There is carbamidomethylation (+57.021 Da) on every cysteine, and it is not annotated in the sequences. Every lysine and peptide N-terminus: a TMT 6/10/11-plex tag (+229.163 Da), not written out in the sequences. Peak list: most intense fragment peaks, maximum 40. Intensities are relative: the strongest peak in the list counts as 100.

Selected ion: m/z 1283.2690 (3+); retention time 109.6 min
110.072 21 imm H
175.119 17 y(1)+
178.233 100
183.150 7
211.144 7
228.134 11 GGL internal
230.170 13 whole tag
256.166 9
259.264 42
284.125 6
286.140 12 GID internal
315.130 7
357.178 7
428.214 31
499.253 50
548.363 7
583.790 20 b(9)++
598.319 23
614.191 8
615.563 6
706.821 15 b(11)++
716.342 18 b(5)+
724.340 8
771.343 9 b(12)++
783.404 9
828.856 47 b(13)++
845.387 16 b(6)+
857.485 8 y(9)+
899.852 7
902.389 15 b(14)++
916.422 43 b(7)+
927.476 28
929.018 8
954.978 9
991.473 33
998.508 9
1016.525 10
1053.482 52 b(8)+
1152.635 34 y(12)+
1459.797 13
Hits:
- EAGNDEAHLMDEDFVEALEYGMPPTGGLGIGIDR | highly likely
Mods: only the fixed ones | Elemental formula: C163[13C]4H256N41[15N]O58S2 | Theoretical neutral mass: 3846.7920 Da | Precursor error: -1.8 ppm | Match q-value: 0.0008 | Measured neutral mass: 3846.785 Da

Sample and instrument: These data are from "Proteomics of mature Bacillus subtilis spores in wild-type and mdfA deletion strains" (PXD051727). Sampled organism(s): Bacillus subtilis PY79. Recorded for this sample: strain: PY79; material: mature spores; extract: high pH reversed-phase peptide fraction; fraction: 2. The protein sample was treated with trypsin for digestion. Instrument = Orbitrap Fusion.